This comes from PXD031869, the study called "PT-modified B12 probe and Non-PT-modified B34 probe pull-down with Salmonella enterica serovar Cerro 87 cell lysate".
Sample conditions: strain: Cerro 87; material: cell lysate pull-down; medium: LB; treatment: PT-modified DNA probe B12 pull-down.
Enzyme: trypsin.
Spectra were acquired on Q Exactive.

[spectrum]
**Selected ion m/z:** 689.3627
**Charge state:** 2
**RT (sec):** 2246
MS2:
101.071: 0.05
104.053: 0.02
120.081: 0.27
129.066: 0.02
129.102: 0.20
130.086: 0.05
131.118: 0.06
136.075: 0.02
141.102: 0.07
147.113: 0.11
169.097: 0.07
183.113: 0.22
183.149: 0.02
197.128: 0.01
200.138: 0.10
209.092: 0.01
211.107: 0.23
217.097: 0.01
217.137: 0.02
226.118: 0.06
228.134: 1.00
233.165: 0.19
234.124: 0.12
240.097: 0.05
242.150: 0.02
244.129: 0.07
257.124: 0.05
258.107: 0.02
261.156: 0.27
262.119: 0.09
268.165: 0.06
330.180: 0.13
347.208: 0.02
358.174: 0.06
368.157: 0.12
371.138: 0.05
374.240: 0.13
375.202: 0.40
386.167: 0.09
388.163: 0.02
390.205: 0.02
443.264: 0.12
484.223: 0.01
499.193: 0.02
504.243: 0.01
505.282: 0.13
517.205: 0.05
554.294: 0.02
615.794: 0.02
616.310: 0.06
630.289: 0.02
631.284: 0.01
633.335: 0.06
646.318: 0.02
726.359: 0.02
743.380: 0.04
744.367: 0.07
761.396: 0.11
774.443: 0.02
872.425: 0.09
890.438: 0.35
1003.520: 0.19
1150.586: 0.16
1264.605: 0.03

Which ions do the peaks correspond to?
101.07: imm. Q
104.05: imm. M
120.08: imm. F
129.10: y1-H2O
130.09: y1-NH3
147.11: y1
200.14: a2
211.11: b2-NH3
228.13: b2
234.12: internal NF-CO
240.10: internal EQ-H2O
244.13: y2-NH3
257.12: internal QQ
258.11: internal EQ
261.16: y2
262.12: internal NF
347.21: a3
358.17: b3-NH3
368.16: internal EQQ-H2O
374.24: y3
375.20: b3
386.17: internal EQQ
388.16: internal QQM
390.21: internal FIE
504.24: internal NFIE
505.28: y4
517.21: internal EQQM
616.31: y5-NH3
633.34: y5
744.37: y6-NH3
761.40: y6
872.43: y7-H2O
890.44: y7
1003.52: y8
1150.59: y9

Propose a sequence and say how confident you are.
LNFIEQQMLNK
Est. probability: 0.99

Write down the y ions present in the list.
y1, y2, y3, y4, y5, y6, y7, y8 and y9.

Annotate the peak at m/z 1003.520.
Peak at m/z 1003.520, assigned y8: the last 8 residues (IEQQMLNK), charge 1+.